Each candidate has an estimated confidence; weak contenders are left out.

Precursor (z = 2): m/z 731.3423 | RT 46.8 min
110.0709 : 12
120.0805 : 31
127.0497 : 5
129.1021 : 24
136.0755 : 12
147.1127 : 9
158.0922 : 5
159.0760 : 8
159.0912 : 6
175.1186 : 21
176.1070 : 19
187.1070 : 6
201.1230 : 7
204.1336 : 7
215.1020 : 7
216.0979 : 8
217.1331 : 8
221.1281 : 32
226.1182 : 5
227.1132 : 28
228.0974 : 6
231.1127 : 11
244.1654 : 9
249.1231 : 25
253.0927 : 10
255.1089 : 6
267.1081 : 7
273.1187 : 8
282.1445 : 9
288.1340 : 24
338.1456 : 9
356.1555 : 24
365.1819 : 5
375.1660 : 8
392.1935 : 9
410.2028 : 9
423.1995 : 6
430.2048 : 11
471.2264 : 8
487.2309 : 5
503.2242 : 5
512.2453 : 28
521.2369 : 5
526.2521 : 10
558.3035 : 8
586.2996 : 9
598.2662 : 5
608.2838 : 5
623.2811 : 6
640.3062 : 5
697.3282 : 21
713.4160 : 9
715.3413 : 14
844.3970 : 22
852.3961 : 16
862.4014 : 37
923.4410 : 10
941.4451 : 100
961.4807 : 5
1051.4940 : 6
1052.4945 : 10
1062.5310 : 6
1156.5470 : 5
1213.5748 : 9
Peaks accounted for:
* 227.1132 = y2 +HA
* 356.1555 = y3 +E
* 512.2453 = y5 +GV
* 640.3062 = y6 +Q
* 697.3282 = y7 +G
* 844.3970 = y8 +F
* 941.4451 = y9 +P
* 471.2264 = y9^2
* 1156.5470 = y11 +SQ
* 1213.5748 = y12 +G
* 249.1231 = b2 +FT
* 521.2369 = b5 +GSQ
* 338.1456 = y3-H2O
* 623.2811 = y6-NH3
* 923.4410 = y9-H2O
* 1051.4940 = y10-H2O
* 1052.4945 = y10-NH3
* 526.2521 = y10-H2O^2
* 231.1127 = b2-H2O
* 288.1340 = b3-H2O
* 375.1660 = b4-H2O
* 503.2242 = b5-H2O
* 221.1281 = a2
* 159.0760 = int TG
* 216.0979 = int SQ
* 226.1182 = int QP
* 255.1089 = int GSQ-H2O
* 267.1081 = int EH
* 273.1187 = int GSQ
* 423.1995 = int GVEH
* 487.2309 = int PFGQG
* 586.2996 = int PFGQGV
* 110.0709 = H immonium
* 120.0805 = F immonium
Possible sequences:
#1 FTGSQPFGQGVEHA (prob. 0.99)
Calculated monoisotopic mass: 1460.6684 Da; Intensity explained: 63%; Organism: Homo sapiens; Precursor neutral mass: 1460.670 Da

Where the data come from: Sample species: Homo sapiens. Recorded for this sample: clinical group: histologically normal; time: adult; material: platelets; extract: SDS-PAGE gel protein fractionation; method: gel fractionation, LTQ Orbitrap Elite; fraction: 03. Acquired with HCD fragmentation.